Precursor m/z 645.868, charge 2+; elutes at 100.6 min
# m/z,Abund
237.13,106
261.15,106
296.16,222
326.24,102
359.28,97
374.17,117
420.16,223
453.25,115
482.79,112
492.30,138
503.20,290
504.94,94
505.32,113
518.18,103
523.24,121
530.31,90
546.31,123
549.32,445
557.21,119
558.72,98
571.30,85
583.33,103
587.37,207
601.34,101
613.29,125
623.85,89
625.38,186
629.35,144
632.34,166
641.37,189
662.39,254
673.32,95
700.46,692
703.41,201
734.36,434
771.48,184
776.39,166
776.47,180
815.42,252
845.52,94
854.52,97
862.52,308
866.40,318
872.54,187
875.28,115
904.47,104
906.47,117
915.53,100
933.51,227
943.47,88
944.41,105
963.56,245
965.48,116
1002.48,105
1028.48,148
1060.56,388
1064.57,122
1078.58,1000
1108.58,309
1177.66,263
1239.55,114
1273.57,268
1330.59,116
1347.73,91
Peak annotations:
549.32  y4
629.35  b6
662.39  y5
862.52  y7
963.56  y8
1060.56  y9-H2O
1078.58  y9
1177.66  y10
Plausible peptides: {"IVDTSLIFNIR": "99%"}
Explained intensity: 26% | Protein match: Cadherin-like protein 26 (CDH26, Q8IXH8) | Residues: 144-154 | Neutral mass: 1289.721 Da | Stretches of unproven order: S5-L6, F8-R11

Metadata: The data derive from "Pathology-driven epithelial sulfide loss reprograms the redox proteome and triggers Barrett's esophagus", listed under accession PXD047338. The biological material was derived from Homo sapiens. Biopsies lysed in HEN buffer with NBF-Cl; persulfidated proteins enriched (dimedone-based switch) or total proteome after methanol/chloroform precipitation; trypsin digestion, HLB desalting; nanoLC C18 gradient, timsTOF Pro 2 PASEF DDA; PEAKS Online. Sample conditions: material: esophageal biopsy. Enzymatic digestion was performed using trypsin. Note that the instrument was timsTOF Pro 2.